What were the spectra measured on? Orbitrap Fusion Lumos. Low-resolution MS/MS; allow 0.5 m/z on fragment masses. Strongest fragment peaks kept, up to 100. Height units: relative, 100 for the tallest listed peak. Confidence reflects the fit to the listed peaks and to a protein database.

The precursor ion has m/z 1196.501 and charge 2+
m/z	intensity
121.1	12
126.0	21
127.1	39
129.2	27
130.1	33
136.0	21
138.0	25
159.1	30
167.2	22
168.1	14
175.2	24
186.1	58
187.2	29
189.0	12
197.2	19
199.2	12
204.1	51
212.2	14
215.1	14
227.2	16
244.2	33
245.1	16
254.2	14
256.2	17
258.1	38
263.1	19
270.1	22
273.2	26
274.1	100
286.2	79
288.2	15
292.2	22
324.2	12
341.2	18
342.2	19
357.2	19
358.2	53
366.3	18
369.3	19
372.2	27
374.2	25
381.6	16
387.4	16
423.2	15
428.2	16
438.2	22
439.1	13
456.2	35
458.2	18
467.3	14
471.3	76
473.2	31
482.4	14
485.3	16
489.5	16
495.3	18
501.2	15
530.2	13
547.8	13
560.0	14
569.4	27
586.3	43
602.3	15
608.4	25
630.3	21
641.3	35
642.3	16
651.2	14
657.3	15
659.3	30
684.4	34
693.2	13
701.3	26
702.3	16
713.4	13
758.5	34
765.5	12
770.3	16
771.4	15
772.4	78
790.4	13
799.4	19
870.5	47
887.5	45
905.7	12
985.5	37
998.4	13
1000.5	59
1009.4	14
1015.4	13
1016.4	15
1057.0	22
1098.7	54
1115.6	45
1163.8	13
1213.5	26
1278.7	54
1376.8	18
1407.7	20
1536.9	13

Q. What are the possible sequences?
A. VWTSGQVEEYDLDADDINS[+79.9663]R (near certain, 99%)

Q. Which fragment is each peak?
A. 159.1 (Imm-W), 175.2 (y1), 244.2 (y2-H3PO4), 258.1 (a2), 286.2 (b2), 324.2 (y2-H2O), 342.2 (y2), 358.2 (y3-H3PO4), 369.3 (b3-H2O), 387.4 (b3), 438.2 (y3-H2O), 456.2 (y3), 471.3 (y4-H3PO4), 569.4 (y4), 586.3 (y5-H3PO4), 641.3 (b6-H2O), 659.3 (b6), 684.4 (y5), 758.5 (b7), 772.4 (y7-H3PO4), 799.4 (y6), 870.5 (y7), 887.5 (b8 or y8-H3PO4), 985.5 (y8), 1000.5 (y9-H3PO4), 1115.6 (y10-H3PO4), 1213.5 (y10), 1278.7 (y11-H3PO4), 1407.7 (b12)

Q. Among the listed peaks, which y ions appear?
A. y1, y2, y3, y4, y5, y6, y7, y8 and y10.

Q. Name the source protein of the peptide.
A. Aquaporin-1 (AQP1, P29972), residues 244 to 263.